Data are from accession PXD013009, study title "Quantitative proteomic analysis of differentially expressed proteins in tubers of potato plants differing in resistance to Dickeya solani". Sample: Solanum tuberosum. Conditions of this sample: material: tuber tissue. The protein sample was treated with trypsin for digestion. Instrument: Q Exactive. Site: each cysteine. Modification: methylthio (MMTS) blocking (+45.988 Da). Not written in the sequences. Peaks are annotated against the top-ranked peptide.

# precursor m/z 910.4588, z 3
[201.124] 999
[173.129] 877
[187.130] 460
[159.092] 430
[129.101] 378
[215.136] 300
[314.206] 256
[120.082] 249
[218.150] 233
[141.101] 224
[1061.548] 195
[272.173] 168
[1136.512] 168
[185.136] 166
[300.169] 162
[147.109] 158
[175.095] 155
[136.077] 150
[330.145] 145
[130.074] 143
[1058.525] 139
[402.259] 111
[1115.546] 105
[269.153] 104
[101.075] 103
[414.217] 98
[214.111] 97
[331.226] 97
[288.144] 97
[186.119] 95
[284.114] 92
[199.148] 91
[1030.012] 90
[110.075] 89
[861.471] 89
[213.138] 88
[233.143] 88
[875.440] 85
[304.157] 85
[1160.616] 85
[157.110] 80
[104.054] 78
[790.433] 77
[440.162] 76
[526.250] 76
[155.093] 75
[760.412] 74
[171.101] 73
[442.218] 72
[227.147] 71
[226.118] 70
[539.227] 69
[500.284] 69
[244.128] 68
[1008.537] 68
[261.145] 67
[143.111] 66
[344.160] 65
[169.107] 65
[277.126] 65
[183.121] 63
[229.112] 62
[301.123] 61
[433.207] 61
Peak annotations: 218.150 y2 +AK; 790.433 y8; 861.471 y9 +A; 1008.537 y10 +F; 1030.012 y19++; 1058.525 y20++ +G; 1115.546 y21++ +N; 201.124 b2 +TV; 314.206 b3 +I; 500.284 b4 +W; 129.101 y1-H2O; 173.129 a2; 414.217 internal IWN; 433.207 internal GVFE; 104.054 M immonium; 120.082 F immonium; 159.092 W immonium
Top candidate: TVIWNGPMGVFEFDKFATGTEAIAK
ID confidence: probable, 90%
PTMs: none | Monoisotopic mass: 2728.3571 Da | Precursor mass error: -0.9 ppm | Measured neutral mass: 2728.355 Da | Residues the ladder does not order: T1-V2, P7-K15, T18-I23, A24-K25